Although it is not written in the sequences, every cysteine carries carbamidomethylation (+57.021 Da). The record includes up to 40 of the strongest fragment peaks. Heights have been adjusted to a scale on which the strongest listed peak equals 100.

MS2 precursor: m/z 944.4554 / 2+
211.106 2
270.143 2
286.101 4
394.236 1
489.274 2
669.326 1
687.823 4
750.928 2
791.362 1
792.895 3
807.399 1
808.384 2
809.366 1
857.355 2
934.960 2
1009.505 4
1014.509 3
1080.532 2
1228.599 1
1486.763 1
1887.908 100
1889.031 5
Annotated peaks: y7 (807.399) | y9 +TT (1009.505) | y10 +A (1080.532) | y14++ (792.895) | b7 (808.384) | b3-H2O (286.101)
Peptide matches:
* DSTVIEYATTDKNGAFR (prob. 0.90)
Modifications: none
Molecular formula: C81H126N22O30
Error: -2.5 ppm
Matched intensity: 10%
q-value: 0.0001
Order taken from the database: D1-T3, V4-Y7, D11-R17

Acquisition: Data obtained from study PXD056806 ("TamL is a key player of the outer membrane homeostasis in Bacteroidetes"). The analysed material came from Flavobacterium johnsoniae. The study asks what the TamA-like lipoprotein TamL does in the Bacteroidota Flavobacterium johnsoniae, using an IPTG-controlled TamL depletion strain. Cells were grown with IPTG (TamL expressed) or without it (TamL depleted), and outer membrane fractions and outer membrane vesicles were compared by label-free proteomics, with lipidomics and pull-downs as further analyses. Experimental condition: medium: CYE medium. Cleaved with trypsin. Instrument used: timsTOF Pro.